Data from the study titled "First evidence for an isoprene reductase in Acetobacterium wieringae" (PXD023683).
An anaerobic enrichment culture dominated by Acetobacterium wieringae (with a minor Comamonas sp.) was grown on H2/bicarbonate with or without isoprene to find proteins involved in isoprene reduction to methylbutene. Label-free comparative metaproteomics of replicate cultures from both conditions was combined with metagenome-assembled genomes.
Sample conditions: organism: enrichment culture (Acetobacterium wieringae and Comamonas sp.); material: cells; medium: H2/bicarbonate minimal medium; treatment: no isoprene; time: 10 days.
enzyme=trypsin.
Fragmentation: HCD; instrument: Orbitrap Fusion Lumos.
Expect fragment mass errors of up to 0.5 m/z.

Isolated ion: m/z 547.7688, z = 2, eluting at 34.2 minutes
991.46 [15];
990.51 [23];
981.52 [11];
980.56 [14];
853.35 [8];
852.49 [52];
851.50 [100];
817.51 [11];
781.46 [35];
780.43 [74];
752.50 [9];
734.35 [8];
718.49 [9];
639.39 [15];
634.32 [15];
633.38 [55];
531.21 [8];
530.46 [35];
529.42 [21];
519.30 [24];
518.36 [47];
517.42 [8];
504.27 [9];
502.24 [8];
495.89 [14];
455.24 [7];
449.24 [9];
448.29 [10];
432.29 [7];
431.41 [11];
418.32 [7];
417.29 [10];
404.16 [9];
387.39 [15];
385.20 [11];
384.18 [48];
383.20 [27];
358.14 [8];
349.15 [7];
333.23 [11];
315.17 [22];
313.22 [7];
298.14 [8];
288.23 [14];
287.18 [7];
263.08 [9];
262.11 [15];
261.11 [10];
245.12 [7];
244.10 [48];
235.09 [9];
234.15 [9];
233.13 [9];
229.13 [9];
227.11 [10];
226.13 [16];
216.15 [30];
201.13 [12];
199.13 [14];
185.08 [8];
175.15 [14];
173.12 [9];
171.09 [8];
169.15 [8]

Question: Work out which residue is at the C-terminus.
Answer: R = arginine.

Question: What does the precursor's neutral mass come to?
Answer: The expression (m/z − 1.00728) × 2 evaluates to 1093.523 Da.

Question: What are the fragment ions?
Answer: 175.15 (y(1) +R) | 288.23 (y(2) +I) | 387.39 (y(3) +V) | 518.36 (y(4) +M) | 633.38 (y(5) +D) | 780.43 (y(6) +F) | 851.50 (y(7) +A) | 980.56 (y(8) +E) | 244.10 (b(2) +NE) | 315.17 (b(3) +A) | 226.13 (b(2)-H2O) | 298.14 (b(3)-NH3) | 216.15 (a(2)) | 287.18 (a(3)) | 634.32 (y(5) iso1) | 781.46 (y(6) iso1) | 852.49 (y(7) iso1) | 981.52 (y(8) iso1)

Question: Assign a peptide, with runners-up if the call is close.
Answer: {"NEAFDMVIR": 0.99}

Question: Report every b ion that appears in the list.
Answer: b2 and b3.

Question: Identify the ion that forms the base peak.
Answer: The peak at m/z 851.50 comes from y(7), that is, the last 7 residues (AFDMVIR), charge 1+.

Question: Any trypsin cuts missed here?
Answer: No site was missed.

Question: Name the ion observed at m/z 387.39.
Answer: m/z 387.39 = y(3); the last 3 residues (VIR), charge 1+.